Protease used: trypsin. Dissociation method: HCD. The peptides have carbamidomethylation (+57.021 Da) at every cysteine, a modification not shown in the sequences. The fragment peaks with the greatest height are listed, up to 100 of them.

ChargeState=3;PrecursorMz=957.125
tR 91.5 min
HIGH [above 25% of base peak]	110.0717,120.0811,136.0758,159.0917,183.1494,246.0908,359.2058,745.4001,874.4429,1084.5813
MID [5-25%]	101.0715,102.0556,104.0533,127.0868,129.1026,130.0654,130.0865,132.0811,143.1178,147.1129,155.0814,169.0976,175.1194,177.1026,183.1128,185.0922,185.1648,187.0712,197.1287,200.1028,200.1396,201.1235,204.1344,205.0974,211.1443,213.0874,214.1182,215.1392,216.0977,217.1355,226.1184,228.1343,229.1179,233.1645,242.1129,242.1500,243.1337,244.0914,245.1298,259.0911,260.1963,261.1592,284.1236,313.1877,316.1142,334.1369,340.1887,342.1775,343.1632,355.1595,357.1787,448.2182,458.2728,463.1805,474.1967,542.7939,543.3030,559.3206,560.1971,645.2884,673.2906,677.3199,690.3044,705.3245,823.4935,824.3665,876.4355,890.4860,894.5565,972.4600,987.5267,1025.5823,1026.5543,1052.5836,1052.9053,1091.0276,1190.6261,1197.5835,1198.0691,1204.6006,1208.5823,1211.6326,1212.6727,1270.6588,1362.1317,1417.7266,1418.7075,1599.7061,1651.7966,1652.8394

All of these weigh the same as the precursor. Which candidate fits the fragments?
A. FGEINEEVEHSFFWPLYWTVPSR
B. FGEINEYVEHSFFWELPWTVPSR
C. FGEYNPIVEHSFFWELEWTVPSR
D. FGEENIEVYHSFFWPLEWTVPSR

The peptide is FGEENIEVYHSFFWPLEWTVPSR (D). Ion matches (b and y): 8 for A, 14 for B, 9 for C and 16 for D.

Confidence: high
What each peak is: 102.0556: E immonium | 110.0717: H immonium | 120.0811: F immonium | 136.0758: Y immonium | 159.0917: W immonium | 175.1194: y1 | 177.1026: a2 | 183.1128: int TV-18 | 183.1494: int PL-28 | 185.0922: int PS | 187.0712: int GE | 197.1287: int VP | 200.1396: int NI-28 | 201.1235: int TV | 205.0974: b2 | 211.1443: int PL | 215.1392: int IE-28 | 216.0977: int EN-28 | 228.1343: int NI | 229.1179: int EV | 243.1337: int IE | 244.0914: int EN | 259.0911: int EE | 316.1142: int GEE | 334.1369: b3 | 340.1887: int PLE | 342.1775: y3-17 | 357.1787: int ENI | 359.2058: y3 | 458.2728: y4 | 463.1805: b4 | 542.7939: y9(2+) | 559.3206: y5 | 560.1971: b5-17 | 690.3044: b6 | 745.4001: y6 | 874.4429: y7 | 987.5267: y8 | 1084.5813: y9 | 1270.6588: y10 | 1417.7266: y11 | 1599.7061: b13